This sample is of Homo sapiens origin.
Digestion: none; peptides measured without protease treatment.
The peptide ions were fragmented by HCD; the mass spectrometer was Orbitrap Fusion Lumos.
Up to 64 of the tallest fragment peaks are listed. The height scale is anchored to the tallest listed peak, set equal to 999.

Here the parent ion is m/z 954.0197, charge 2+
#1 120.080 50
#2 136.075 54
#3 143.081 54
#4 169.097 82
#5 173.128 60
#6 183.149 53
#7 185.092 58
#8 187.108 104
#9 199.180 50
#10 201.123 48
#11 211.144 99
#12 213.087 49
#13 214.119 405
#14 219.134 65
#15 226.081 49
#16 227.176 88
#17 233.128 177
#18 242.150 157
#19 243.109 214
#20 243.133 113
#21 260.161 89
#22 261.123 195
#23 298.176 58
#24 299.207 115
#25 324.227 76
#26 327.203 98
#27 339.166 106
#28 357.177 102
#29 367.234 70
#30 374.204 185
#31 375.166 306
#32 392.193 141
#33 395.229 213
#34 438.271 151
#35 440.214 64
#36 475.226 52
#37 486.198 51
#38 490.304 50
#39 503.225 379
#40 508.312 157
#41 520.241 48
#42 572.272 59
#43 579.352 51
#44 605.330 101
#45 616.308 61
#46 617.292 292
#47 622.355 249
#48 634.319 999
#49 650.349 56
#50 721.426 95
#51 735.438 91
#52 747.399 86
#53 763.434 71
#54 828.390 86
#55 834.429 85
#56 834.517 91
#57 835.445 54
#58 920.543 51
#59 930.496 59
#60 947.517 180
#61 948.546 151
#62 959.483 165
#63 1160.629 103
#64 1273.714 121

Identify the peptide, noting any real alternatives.
AAALPSPILNPDIPYNQL [very strong, 99%]

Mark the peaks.
y5	634.319
b3	214.119
int(PYNQ)	503.225
int(PYN)	375.166
y5-NH3	617.292
int(PSPILN)	622.355
int(NQ)	243.109
int(LPSP)	395.229
int(PY)	261.123
y3	374.204
int(PY-CO)	233.128
y8	959.483
int(PSPIL)	508.312
y2-H2O	242.150
int(PILN)	438.271
b10	948.546
b13	1273.714
a4	299.207
y2-NH3	243.133
b12	1160.629
y3-NH3	357.177
int(LP)	211.144
b4	327.203
b8	721.426
y2	260.161
int(IL)	227.176
y6	747.399
int(PIL)	324.227
int(LNPD)	440.214
int(LPS)	298.176
int(PS)	185.092
int(PILNPD)	650.349
b2	143.081
imm(Y)	136.075
int(LP-CO)	183.149
int(IL-CO)	199.180
int(PD)	213.087
y4-NH3	520.241

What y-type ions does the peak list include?
y2, y3, y5, y6 and y8.

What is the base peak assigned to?
The peak at m/z 634.319 comes from y5, that is, the last 5 residues (PYNQL), charge 1+.